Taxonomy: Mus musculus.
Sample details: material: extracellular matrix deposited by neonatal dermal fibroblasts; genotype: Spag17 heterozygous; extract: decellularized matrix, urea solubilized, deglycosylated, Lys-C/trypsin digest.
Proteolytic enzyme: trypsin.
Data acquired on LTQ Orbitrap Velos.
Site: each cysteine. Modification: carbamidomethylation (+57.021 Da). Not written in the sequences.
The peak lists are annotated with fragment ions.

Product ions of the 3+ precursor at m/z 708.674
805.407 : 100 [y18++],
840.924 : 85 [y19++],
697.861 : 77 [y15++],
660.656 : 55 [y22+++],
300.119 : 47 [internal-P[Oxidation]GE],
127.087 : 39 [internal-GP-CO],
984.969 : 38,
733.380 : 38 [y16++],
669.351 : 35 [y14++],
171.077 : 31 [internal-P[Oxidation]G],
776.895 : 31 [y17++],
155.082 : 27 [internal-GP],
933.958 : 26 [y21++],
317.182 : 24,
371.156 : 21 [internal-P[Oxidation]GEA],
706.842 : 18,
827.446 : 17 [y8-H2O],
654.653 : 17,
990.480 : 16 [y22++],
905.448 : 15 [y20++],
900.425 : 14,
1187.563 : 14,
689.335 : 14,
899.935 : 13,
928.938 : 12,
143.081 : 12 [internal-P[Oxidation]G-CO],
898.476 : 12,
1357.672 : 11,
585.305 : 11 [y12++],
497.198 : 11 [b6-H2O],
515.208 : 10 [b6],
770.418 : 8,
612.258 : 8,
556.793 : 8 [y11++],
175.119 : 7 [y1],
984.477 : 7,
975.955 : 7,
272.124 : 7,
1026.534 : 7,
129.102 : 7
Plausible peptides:
1. GSP[Oxidation]GEAGSAGPAGPP[Oxidation]GLRGSP[Oxidation]GSR (prob. 0.65)
2. something unlisted (prob. 0.35)